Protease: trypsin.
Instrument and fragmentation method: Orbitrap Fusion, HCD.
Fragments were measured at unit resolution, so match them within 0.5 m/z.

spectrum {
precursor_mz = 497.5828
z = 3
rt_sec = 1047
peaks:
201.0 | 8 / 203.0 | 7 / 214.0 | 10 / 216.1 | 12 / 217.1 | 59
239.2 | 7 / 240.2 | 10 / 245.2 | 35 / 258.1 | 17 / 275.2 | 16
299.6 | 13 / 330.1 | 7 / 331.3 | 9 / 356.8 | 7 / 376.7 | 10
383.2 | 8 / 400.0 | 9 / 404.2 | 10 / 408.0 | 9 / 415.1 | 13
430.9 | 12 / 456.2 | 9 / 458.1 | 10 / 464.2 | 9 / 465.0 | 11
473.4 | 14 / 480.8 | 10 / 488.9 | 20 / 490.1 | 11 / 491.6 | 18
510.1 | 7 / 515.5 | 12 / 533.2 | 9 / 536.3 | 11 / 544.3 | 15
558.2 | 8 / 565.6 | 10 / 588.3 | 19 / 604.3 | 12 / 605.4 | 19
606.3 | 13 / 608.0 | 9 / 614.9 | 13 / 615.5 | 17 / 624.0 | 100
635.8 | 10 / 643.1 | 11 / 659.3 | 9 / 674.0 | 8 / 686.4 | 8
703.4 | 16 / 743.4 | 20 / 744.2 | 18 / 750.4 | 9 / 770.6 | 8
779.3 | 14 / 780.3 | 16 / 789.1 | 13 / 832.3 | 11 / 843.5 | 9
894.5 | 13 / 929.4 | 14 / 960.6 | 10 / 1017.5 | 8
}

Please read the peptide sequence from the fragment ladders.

Since the precursor at m/z 497.5828 has charge 3+, its neutral mass is 1489.727 Da.

y ladder from the C-terminus, baseline water + proton = 19.018:
y2 275.2: +256.2 = tentatively K/Q + K/Q
y3 404.2: +129.0 = E
y4 533.2: +129.0 = E
y5 604.3: +71.1 = A
y6 703.4: +99.1 = V
y7 832.3: +128.9 = E
y8 960.6: +128.3 = K/Q
The gap from the last y ion to the whole peptide (MH+) is 530.1, which corresponds to a gap that this step does not resolve

b ions, from the N-terminus, starting at a proton (1.007):
b2 245.2: +244.2 = possibly D + E, or F + P, or L/I + M, or M(+15.99) + P (order not shown)
b 659.3: +414.1 = a gap that this step does not resolve

Between the cleavages of b 245.2 and y 960.6, by the precursor mass: 285.9 = a gap that this step does not resolve

That gives (244.2 Da)(285.9 Da)(K/Q)EVAEE(256.2 Da); these steps do not settle the rest.

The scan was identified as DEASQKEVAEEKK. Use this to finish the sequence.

DE weighs 244.070, for the gap of 244.2.
ASQ weighs 286.128, for the gap of 285.9.
KK weighs 256.190, for the gap of 256.2.
Its calculated mass is 1489.726 Da, and the precursor gives 1489.727.

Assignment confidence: 0.99
Assigned peaks:
- y2, 275.2
- y3, 404.2
- y3²⁺, 203.0
- y4, 533.2
- y5, 604.3
- y6, 703.4
- y7, 832.3
- y8, 960.6
- y8²⁺, 480.8
- y10²⁺, 588.3
- y11²⁺, 624.0
- b2, 245.2
- b6, 659.3
- b6²⁺, 330.1
- b10²⁺, 544.3
- a2, 217.1